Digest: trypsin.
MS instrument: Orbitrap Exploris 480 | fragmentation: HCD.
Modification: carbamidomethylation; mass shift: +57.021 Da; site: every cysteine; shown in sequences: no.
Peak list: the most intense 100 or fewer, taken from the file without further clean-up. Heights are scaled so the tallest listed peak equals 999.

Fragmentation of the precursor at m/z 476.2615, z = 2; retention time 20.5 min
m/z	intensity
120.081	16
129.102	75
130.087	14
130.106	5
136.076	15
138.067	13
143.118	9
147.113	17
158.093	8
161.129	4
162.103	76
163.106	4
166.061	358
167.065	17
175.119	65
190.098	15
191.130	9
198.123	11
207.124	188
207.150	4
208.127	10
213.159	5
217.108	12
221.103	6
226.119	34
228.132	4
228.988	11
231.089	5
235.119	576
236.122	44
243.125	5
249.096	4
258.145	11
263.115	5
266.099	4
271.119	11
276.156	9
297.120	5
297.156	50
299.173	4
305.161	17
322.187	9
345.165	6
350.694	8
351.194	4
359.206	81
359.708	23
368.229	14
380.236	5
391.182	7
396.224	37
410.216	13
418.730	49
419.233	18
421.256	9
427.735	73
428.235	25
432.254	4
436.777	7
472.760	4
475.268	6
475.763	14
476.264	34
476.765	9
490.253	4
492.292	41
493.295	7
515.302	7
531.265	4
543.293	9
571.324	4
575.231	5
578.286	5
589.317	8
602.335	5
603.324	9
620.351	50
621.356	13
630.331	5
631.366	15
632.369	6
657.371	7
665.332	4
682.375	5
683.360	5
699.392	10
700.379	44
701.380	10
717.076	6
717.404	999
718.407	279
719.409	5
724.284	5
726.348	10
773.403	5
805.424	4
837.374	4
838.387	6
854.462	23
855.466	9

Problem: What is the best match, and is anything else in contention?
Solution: {"PHPQAVFR": 0.99}

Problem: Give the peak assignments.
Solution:
- 717.404: y6
- 235.119: b2
- 718.407: y6 isotope
- 207.124: a2
- 359.206: y6++
- 427.735: y7++
- 175.119: y1
- 297.156: internal-PQA
- 620.351: y5
- 700.379: y6-NH3
- 236.122: b2 isotope
- 492.292: y4
- 396.224: internal-PQAV
- 226.119: internal-PQ
- 476.264: parent++
- 428.235: y7++ isotope
- 359.708: y6++ isotope
- 854.462: y7
- 305.161: y2-NH3
- 120.081: immonium F
- 621.356: y5 isotope
- 217.108: b2-H2O
- 198.123: internal-PQ-CO
- 208.127: a2 isotope
- 701.380: y6-NH3 isotope
- 322.187: y2
- 476.765: parent++ isotope
- 855.466: y7 isotope
- 543.293: internal-PQAVF
- 603.324: y5-NH3
- 421.256: y3
- 158.093: y1-NH3
- 350.694: y6-NH3++
- 493.295: y4 isotope
- 630.331: b6
- 719.409: y6 2nd isotope
- 351.194: y6-NH3++ isotope
- 531.265: b5
- 299.173: internal-QAV

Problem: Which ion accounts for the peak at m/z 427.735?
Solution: m/z 427.735 corresponds to y7++, i.e. the last 7 residues (HPQAVFR), charge 2+.

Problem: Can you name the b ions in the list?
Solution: b2, b5 and b6.

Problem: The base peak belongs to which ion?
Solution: The ion y6 gives the peak at m/z 717.404; it corresponds to the last 6 residues (PQAVFR), charge 1+.